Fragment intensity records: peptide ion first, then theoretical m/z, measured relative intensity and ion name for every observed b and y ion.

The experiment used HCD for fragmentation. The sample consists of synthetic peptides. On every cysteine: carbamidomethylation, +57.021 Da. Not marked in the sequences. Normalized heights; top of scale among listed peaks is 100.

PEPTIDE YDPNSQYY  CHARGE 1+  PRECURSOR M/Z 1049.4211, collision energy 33
182.081|44.0 = y1
279.098|30.0 = b2
345.145|70.0 = y2
376.150|13.0 = b3
490.193|16.0 = b4
577.225|48.0 = b5
705.284|61.0 = b6
771.331|100.0 = y6
868.347|38.0 = b7

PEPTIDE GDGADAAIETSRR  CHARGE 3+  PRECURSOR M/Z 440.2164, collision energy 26
173.056|17.0 = b2
175.119|3.0 = y1
230.077|7.0 = b3
260.154|2.0 = y4^2
301.114|1.0 = b4
324.675|1.0 = y5^2
381.217|6.0 = y6^2
416.735|16.0 = y7^2
452.254|39.0 = y8^2
509.767|100.0 = y9^2
519.300|1.0 = y4
545.286|16.0 = y10^2
573.797|95.0 = y11^2
631.310|3.0 = y12^2

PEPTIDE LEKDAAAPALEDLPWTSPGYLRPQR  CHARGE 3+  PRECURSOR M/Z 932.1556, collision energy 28
175.119|3.0 = y1
243.134|4.0 = b2
371.229|2.0 = b3
400.230|4.0 = y3
486.256|10.0 = b4
493.780|2.0 = y8^2
557.293|8.0 = b5
628.330|9.0 = b6
699.367|16.0 = b7
729.386|9.0 = y12^2
785.928|35.0 = y13^2
843.442|6.0 = y14^2
907.963|3.0 = y15^2
964.505|4.0 = y16^2
986.553|1.0 = y8
1000.023|4.0 = y17^2
1048.550|100.0 = y18^2
1073.585|1.0 = y9
1084.068|35.0 = y19^2
1119.587|29.0 = y20^2
1120.068|31.0 = b21^2
1155.105|21.0 = y21^2
1212.619|31.0 = y22^2
1224.611|2.0 = b12
1276.666|5.0 = y23^2
1457.765|1.0 = y12

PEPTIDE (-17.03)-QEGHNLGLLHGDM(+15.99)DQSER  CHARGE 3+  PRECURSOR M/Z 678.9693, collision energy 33
175.119|44.0 = y1
241.082|6.0 = b2
304.162|5.0 = y2
331.648|1.0 = b6^2
360.159|4.0 = b7^2
391.194|12.0 = y3
435.162|61.0 = b4
519.252|63.0 = y4
541.773|21.0 = b10^2
545.715|82.0 = y9^2
549.205|100.0 = b5
602.257|12.0 = y10^2
627.797|16.0 = b12^2
634.279|34.0 = y5
658.799|3.0 = y11^2
662.289|49.0 = b6
687.309|26.0 = y12^2
701.314|7.0 = b13^2
719.311|84.0 = b7
743.851|15.0 = y13^2
758.828|8.0 = b14^2
781.315|13.0 = y6
800.873|21.0 = y14^2
832.395|92.0 = b8
896.341|10.0 = y7
945.479|41.0 = b9
953.363|62.0 = y8
1082.538|3.0 = b10
1090.422|16.0 = y9
1203.506|3.0 = y10

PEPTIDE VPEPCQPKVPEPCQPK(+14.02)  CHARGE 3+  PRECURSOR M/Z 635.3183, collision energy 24
197.128|11.8 = b2
326.171|13.7 = b3
435.213|39.2 = y7^2
468.734|17.7 = b8^2
484.747|9.8 = y8^2
518.268|54.9 = b9^2
597.321|5.9 = y10^2
631.316|11.8 = b11^2
643.323|21.6 = y5
711.313|7.8 = b6
789.892|100.0 = y13^2
854.413|37.3 = y14^2
869.419|56.9 = y7
902.940|39.2 = y15^2
936.461|11.8 = b8
968.487|5.9 = y8
1035.529|15.7 = b9

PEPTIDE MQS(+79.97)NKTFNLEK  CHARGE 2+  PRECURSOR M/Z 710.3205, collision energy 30
147.113|86.0 = y1
260.106|70.0 = b2
276.155|58.0 = y2
389.239|32.0 = y3
427.105|16.0 = b3
503.282|27.0 = y4
516.204|11.0 = b8^2
580.771|14.0 = y9^2
644.800|17.0 = y10^2
650.351|37.0 = y5
669.243|13.0 = b5
751.398|100.0 = y6
879.493|26.0 = y7
993.536|76.0 = y8
1031.402|12.0 = b8
1160.535|28.0 = y9
1273.528|12.0 = b10